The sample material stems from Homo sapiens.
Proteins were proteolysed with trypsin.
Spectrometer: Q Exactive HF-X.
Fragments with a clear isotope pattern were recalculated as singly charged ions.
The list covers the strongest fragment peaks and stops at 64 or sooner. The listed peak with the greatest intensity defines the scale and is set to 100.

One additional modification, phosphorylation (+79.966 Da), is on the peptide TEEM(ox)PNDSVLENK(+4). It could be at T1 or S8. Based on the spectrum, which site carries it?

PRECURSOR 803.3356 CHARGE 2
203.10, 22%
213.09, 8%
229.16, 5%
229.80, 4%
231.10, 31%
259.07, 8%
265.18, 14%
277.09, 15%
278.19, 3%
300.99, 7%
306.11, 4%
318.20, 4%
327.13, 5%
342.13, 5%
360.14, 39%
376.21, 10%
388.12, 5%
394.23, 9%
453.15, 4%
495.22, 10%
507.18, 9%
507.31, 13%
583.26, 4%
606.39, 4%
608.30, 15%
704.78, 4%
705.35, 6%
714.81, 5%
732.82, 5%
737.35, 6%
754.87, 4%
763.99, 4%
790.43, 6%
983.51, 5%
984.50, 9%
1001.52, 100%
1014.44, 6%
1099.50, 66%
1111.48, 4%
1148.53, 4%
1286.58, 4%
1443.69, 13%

The residue carrying it is S8: TEEM(ox)PNDS(ph)VLENK(+4). The evidence from b2 at 231.10, b3 at 360.14 and y9 at 1099.50 fits S8 and not T1.

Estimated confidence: 99%
Peaks accounted for: 1001.52 y9-H3PO4, 1099.50 y9, 360.14 b3, 231.10 b2, 203.10 a2, 277.09 int(EM(ox)), 265.18 y2, 507.31 y4, 376.21 y3-H2O, 394.23 y3, 507.18 b4, 259.07 int(EM(ox)-H2O), 213.09 b2-H2O, 790.43 y7-H3PO4, 342.13 b3-H2O